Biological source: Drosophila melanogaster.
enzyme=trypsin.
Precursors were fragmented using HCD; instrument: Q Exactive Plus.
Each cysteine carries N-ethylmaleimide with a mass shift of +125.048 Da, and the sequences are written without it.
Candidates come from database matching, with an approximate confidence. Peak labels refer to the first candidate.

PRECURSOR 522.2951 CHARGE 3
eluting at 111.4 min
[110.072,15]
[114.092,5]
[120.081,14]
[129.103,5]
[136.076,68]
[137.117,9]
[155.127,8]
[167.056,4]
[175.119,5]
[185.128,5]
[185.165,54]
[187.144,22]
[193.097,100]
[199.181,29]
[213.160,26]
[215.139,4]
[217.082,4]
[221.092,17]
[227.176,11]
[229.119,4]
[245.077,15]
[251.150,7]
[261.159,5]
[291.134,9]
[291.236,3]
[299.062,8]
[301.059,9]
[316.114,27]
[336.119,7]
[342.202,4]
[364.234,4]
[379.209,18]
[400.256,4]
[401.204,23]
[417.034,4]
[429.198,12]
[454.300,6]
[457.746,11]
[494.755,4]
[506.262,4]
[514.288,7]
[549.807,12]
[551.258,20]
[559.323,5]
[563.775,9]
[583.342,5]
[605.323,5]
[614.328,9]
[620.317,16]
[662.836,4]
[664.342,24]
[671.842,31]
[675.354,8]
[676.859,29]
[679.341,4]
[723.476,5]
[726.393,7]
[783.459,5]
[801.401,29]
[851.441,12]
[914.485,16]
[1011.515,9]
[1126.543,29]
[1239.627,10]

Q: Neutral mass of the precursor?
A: It comes to 1563.863 Da, via (m/z − 1.00728) × 3.

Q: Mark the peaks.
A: 136.076 imm. Y | 137.117 y1-H2O | 155.127 y1 | 185.165 a2 | 213.160 b2 | 291.236 y2 | 342.202 int(LLD) | 454.300 y3 | 506.262 y7²⁺ | 563.775 y8²⁺ | 583.342 y4 | 620.317 y9²⁺ | 676.859 y10²⁺ | 726.393 y11²⁺ | 783.459 y6 | 851.441 b7-H2O | 1011.515 y7 | 1126.543 y8 | 1239.627 y9

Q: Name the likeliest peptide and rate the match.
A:
* IVLLDCSLEYK(+8.01)K(+8.01) 0.99